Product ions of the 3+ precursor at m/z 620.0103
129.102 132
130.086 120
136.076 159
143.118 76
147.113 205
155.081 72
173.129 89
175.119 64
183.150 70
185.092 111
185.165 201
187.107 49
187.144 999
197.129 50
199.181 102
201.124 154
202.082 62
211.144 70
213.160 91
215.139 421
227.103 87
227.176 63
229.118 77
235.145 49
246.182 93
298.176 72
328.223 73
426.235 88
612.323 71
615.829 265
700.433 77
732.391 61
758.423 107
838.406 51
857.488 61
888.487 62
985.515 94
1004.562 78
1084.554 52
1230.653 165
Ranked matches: {"TLIVSNPEFVHEVFVK": "99%"}
Molecular formula: C88H136N20O24; Cleavages seen: 9 of 15; Protein: Putative cytochrome P450 CYP13A5 (cyp-13A5, Q27514); Protein positions: 77-92; Species: Caenorhabditis elegans; Stretches of unproven order: T1-L2, V4-N6, P7-E8, H11-V13
Ions assigned:
129.102 132 y1-H2O
130.086 120 y1-NH3
136.076 159 unknown
143.118 76 unknown
147.113 205 y1
155.081 72 unknown
173.129 89 unknown
175.119 64 unknown
183.150 70 unknown
185.092 111 unknown
185.165 201 internal IV-CO
187.107 49 internal VS
187.144 999 a2
197.129 50 y3^2
199.181 102 internal LI-CO
201.124 154 internal EV-CO
202.082 62 internal SN
211.144 70 unknown
213.160 91 internal IV
215.139 421 b2
227.103 87 internal PE
227.176 63 internal LI
229.118 77 internal EV
235.145 49 unknown
246.182 93 y2
298.176 72 unknown
328.223 73 b3
426.235 88 unknown
612.323 71 unknown
615.829 265 y10^2
700.433 77 unknown
732.391 61 unknown
758.423 107 y6
838.406 51 unknown
857.488 61 y7
888.487 62 unknown
985.515 94 unknown
1004.562 78 y8
1084.554 52 unknown
1230.653 165 y10

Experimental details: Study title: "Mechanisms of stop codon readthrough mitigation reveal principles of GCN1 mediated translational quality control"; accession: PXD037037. Organisms in this study: Caenorhabditis elegans and Homo sapiens. Proteins were digested with trypsin. Instrument: Q Exactive HF (fragmentation by HCD).